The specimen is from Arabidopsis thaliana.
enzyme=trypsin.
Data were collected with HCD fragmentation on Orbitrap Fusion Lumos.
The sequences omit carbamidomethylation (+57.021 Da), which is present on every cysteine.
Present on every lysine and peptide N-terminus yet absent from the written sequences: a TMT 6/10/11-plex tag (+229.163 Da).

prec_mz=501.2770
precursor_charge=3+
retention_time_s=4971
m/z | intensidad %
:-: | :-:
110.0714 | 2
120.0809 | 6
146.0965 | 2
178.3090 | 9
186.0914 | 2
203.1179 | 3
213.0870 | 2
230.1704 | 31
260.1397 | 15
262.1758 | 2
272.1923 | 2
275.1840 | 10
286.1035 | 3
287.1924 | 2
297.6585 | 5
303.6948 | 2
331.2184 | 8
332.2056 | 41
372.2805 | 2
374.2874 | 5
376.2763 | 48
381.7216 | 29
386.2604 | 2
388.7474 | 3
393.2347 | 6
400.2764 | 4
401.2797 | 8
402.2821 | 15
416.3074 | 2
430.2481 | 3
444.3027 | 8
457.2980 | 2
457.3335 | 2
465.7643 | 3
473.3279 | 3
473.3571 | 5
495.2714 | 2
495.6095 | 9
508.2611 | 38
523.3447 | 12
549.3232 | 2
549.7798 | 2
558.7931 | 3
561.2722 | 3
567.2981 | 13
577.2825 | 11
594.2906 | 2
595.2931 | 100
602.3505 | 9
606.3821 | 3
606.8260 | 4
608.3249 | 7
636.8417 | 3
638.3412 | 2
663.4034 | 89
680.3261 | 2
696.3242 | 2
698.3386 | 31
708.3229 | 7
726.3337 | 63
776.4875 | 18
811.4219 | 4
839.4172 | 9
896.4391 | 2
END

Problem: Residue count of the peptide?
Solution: Its length is 9 residues.

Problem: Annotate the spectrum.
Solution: 595.2931 -> b3, 663.4034 -> y4, 726.3337 -> b4, 376.2763 -> y1, 332.2056 -> y4^2, 508.2611 -> b2, 698.3386 -> a4, 230.1704 -> intact tag, 776.4875 -> y5, 567.2981 -> a3, 523.3447 -> y2, 577.2825 -> b3-H2O, 839.4172 -> b5, 708.3229 -> b4-H2O, 120.0809 -> immonium F, 393.2347 -> b1, 811.4219 -> a5, 388.7474 -> y5^2, 606.3821 -> y3, 303.6948 -> y3^2, 262.1758 -> y2^2, 896.4391 -> b6, 495.2714 -> parent-H2O^3

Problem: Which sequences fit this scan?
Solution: YDSMLGT[Dehydrated]FK
Probability correct: 0.90

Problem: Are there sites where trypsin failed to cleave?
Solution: No missed cleavages.

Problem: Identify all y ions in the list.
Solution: y1, y2, y3, y4 and y5.

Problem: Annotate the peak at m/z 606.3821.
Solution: The signal at m/z 606.3821 is annotated y3: the last 3 residues (TFK), charge 1+.

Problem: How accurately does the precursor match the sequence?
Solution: We calculate m/z 501.2757, so the error is +2.6 ppm.